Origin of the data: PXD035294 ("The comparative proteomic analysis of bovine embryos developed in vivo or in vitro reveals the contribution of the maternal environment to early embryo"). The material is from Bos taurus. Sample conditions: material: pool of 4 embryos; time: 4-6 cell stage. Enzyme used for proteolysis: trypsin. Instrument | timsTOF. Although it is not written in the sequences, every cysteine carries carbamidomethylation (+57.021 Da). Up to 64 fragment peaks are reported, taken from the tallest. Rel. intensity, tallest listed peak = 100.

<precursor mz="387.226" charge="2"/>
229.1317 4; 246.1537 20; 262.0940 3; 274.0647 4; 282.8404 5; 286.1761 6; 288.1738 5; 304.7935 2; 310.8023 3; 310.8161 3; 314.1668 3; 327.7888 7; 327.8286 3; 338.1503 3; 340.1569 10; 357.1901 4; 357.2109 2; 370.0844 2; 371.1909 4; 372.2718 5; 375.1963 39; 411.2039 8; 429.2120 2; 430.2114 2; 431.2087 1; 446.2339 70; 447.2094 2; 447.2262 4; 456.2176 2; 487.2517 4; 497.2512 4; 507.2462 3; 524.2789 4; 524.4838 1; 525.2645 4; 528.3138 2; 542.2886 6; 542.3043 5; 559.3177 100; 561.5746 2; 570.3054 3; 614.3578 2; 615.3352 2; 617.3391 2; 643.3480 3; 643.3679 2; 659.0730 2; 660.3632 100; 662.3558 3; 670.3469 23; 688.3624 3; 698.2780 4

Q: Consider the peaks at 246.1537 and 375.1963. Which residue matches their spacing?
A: Gap of 129.0426 observed, consistent with residue mass 129.0426 for glutamate (E).

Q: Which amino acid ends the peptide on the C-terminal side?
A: That is arginine (R).

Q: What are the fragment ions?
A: 246.1537 [y2]; 375.1963 [y3]; 446.2339 [y4]; 559.3177 [y5]; 660.3632 [y6]; 229.1317 [y2-NH3]; 357.1901 [y3-H2O]; 429.2120 [y4-NH3]; 542.2886 [y5-NH3]; 286.1761 [int. TLA]; 314.1668 [int. LAE]

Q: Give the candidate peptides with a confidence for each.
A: LTLAEAR
Match confidence: 99%

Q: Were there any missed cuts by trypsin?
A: The peptide contains none.

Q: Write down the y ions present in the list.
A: y2, y3, y4, y5 and y6.